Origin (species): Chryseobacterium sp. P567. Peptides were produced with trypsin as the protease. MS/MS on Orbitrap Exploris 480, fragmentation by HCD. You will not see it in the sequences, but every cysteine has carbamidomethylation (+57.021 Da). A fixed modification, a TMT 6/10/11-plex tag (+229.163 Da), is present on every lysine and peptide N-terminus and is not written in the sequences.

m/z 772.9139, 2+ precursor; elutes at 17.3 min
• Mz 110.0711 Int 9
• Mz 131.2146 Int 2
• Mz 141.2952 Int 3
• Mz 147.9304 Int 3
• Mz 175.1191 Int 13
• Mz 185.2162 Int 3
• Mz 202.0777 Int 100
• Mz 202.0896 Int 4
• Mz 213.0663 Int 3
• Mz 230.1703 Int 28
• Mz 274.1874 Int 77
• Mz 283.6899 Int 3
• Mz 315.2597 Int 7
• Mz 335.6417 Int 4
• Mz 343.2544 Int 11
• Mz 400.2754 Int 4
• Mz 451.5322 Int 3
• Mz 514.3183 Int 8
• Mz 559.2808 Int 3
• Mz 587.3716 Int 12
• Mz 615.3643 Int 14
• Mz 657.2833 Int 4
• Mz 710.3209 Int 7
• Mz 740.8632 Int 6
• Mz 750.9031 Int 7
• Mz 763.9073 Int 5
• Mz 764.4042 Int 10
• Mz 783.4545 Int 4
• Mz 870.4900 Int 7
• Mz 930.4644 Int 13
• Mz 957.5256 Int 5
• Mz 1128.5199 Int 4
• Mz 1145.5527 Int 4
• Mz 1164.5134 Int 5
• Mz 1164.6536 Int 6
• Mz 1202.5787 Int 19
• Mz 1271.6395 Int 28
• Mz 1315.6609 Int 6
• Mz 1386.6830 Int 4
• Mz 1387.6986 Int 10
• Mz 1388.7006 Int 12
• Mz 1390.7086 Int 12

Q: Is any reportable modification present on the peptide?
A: None.

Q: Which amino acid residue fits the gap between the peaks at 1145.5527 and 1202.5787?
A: The difference is 57.0260, which corresponds to glycine (G), residue mass 57.0215.

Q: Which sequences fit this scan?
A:
  IGNTPASSQADVR - 99%

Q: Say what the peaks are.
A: 274.19 is y2+, 230.17 is intact tag, 1271.64 is b11+, 1202.58 is y12+, 615.36 is b4+, 175.12 is y1+, 930.46 is y9+, 587.37 is a4+, 343.25 is b1+, 764.40 is prec-NH3++, 514.32 is b3+, 870.49 is b7+, 315.26 is a1+, 763.91 is prec-H2O++, 957.53 is b8+, 783.45 is b6+, 1128.52 is y11-NH3+, 1145.55 is y11+, 400.28 is b2+

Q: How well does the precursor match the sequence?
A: The m/z should be 772.9151 in theory, so the error is -1.6 ppm.